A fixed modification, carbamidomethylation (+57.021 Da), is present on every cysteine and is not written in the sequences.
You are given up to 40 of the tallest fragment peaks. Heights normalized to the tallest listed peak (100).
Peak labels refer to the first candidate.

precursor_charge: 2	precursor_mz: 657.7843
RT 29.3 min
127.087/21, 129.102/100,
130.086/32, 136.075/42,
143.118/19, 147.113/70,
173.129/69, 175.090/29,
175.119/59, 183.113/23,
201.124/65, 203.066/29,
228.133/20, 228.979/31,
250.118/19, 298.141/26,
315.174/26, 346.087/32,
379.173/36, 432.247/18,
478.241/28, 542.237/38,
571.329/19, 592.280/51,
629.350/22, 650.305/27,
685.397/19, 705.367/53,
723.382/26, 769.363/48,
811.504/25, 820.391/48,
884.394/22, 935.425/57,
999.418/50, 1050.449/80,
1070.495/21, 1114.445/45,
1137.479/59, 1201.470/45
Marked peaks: 175.119 y1 +R, 379.173 y3 +GM[+15.9949], 542.237 y4 +Y, 769.363 y6 +IN, 884.394 y7 +D, 999.418 y8 +D, 1114.445 y9 +D, 1201.470 y10 +S, 201.124 b2 +LS, 315.174 y3-CH4SO, 478.241 y4-CH4SO, 592.280 y5-CH4SO, 705.367 y6-CH4SO, 820.391 y7-CH4SO, 935.425 y8-CH4SO, 1050.449 y9-CH4SO, 1137.479 y10-CH4SO, 183.113 b2-H2O, 298.141 b3-H2O, 173.129 a2, 346.087 internal-DDD, 136.075 imm Y
Matches: {"LSDDDINYGM[+15.9949]R": 0.99}
Modified residues: oxidation on M10 | Formula: C53H83N15O22S | Monoisotopic mass: 1313.5558 Da | Backbone bonds with an ion: 8 of 10 | Neutral mass: 1313.554 Da | Stretches of unproven order: I6-N7, G9-M10

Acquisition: Sample conditions: organism: Metallosphaera javensis; material: whole cells; treatment: none (host monoculture). Peptides were generated by digestion with trypsin. Instrument: Orbitrap Exploris 480 (fragmentation by HCD).